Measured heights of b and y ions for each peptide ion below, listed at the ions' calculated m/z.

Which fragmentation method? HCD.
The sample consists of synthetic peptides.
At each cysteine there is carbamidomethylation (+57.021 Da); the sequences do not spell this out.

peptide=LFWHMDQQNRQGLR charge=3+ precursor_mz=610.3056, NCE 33
175.119 13 y1
261.160 11 b2
288.203 1 y2
345.224 2 y3
372.217 1 y6(2+)
447.239 2 b3
473.283 2 y4
500.276 41 y8(2+)
557.789 21 y9(2+)
584.298 3 b4
623.309 80 y10(2+)
691.839 100 y11(2+)
715.338 1 b5
771.357 2 b12(2+)
784.879 77 y12(2+)
830.365 3 b6
858.413 13 y13(2+)
999.544 2 y8

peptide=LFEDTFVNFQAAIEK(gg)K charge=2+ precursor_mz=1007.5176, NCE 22
147.113 7 y1
261.160 21 b2
389.251 27 y2
505.229 25 b4
518.293 52 y3
606.277 21 b5
631.377 21 y4
702.414 22 y5
753.345 33 b6
773.452 22 y6
812.920 18 y13(2+)
852.414 35 b7
877.441 30 y14(2+)
901.510 28 y7
950.976 25 y15(2+)
966.457 13 b8
1048.579 33 y8
1113.525 12 b9
1162.621 100 y9
1241.584 10 b10
1261.690 60 y10
1312.621 8 b11
1383.658 11 b12
1408.758 27 y11
1496.742 7 b13
1509.806 8 y12
1624.833 8 y13

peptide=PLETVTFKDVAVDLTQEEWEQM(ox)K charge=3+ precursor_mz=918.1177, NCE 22
147.113 34 y1
211.144 21 b2
294.148 50 y2
340.187 21 b3
422.207 61 y3
441.234 8 b4
516.274 5 b9(2+)
540.303 24 b5
551.249 92 y4
562.240 26 y8(2+)
565.808 8 b10(2+)
601.327 21 b11(2+)
612.764 37 y9(2+)
641.350 16 b6
650.861 45 b12(2+)
669.306 18 y10(2+)
708.374 100 b13(2+)
726.819 11 y11(2+)
737.329 82 y5
764.917 82 b14(2+)
776.353 8 y12(2+)
788.419 16 b7
811.872 8 y13(2+)
815.440 84 b15(2+)
866.371 87 y6
879.470 68 b16(2+)
916.514 5 b8
943.991 74 b17(2+)
982.967 3 y16(2+)
995.414 100 y7
1008.512 92 b18(2+)
1056.501 5 y17(2+)
1101.552 42 b19(2+)
1107.025 21 y18(2+)
1123.472 71 y8
1130.609 16 b10
1156.559 5 y19(2+)
1166.073 55 b20(2+)
1201.646 21 b11
1207.083 11 y20(2+)
1224.520 68 y9
1230.102 21 b21(2+)
1271.604 24 y21(2+)
1300.715 32 b12
1303.620 24 b22(2+)
1337.604 13 y10
1415.742 18 b13
1452.631 29 y11
1528.826 21 b14
1551.700 5 y12
1629.873 11 b15

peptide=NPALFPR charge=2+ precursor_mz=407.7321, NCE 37
175.119 42 y1
212.103 21 b2
272.172 100 y2
283.140 7 b3
350.711 4 y6(2+)
419.240 64 y3
532.324 86 y4
603.361 78 y5
700.414 6 y6

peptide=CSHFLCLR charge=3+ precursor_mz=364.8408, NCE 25
175.119 17 y1
193.068 1 b3(2+)
224.620 4 y3(2+)
266.602 4 b4(2+)
281.163 2 y4(2+)
288.203 40 y2
354.697 1 y5(2+)
385.129 25 b3
423.226 11 y6(2+)
448.234 100 y3
466.742 27 y7(2+)
532.197 17 b4
561.318 35 y4
645.281 7 b5
708.386 31 y5

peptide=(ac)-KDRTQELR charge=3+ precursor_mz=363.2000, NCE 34
171.113 6 b1
175.119 36 y1
209.126 1 y3(2+)
221.624 2 b3(2+)
286.140 2 b2
288.203 25 y2
401.730 37 y6(2+)
417.246 14 y3
459.244 100 y7(2+)
543.289 1 b4
545.304 8 y4
646.352 14 y5

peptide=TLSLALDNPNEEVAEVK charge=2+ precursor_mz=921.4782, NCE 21
147.113 18 y1
246.181 18 y2
302.171 9 b3
375.224 18 y3
446.261 27 y4
486.292 36 b5
545.329 9 y5
599.376 27 b6
674.372 9 y6
714.403 36 b7
770.896 18 y14(2+)
814.412 45 y15(2+)
828.446 27 b8
1014.510 100 y9
1128.553 64 y10
1243.580 100 y11
1356.664 73 y12
1396.695 9 b13
1427.701 45 y13

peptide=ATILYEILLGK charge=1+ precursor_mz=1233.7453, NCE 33
204.134 15 y2
286.176 24 b3
317.218 24 y3
399.260 49 b4
430.302 46 y4
543.386 33 y5
562.324 27 b5
672.429 16 y6
691.366 100 b6
804.450 79 b7
835.492 12 y7
917.534 20 b8
948.576 9 y8

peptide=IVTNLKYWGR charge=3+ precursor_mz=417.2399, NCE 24
213.160 9 b2
232.140 3 y2
355.193 2 y5(2+)
411.735 4 y6(2+)
418.220 6 y3
428.250 2 b4
468.756 9 y7(2+)
519.280 100 y8(2+)
568.814 61 y9(2+)
581.283 19 y4
709.378 11 y5
822.462 6 y6
936.505 2 y7

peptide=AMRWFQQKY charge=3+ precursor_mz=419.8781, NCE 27
180.097 2 b3(2+)
182.081 33 y1
203.085 8 b2
273.136 5 b4(2+)
283.650 2 y4(2+)
310.176 34 y2
346.671 5 b5(2+)
357.184 2 y5(2+)
359.186 21 b3
410.700 3 b6(2+)
438.235 20 y3
528.275 84 y7(2+)
545.265 26 b4
566.293 18 y4
593.795 100 y8(2+)
692.334 29 b5
713.362 7 y5
820.392 7 b6
899.441 2 y6
948.451 4 b7

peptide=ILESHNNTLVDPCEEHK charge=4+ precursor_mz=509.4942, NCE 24
147.113 6 y1
227.175 33 b2
400.174 94 y6(2+)
455.225 13 b8(2+)
457.687 13 y7(2+)
507.221 12 y8(2+)
511.767 4 b9(2+)
531.576 4 y13(3+)
542.257 4 y4
560.586 12 y14(3+)
563.763 10 y9(2+)
603.600 100 y15(3+)
614.287 4 y10(2+)
618.815 10 b11(2+)
641.295 81 y16(3+)
702.288 4 y5
799.340 33 y6
909.442 10 b8
914.367 23 y7
1013.436 12 y8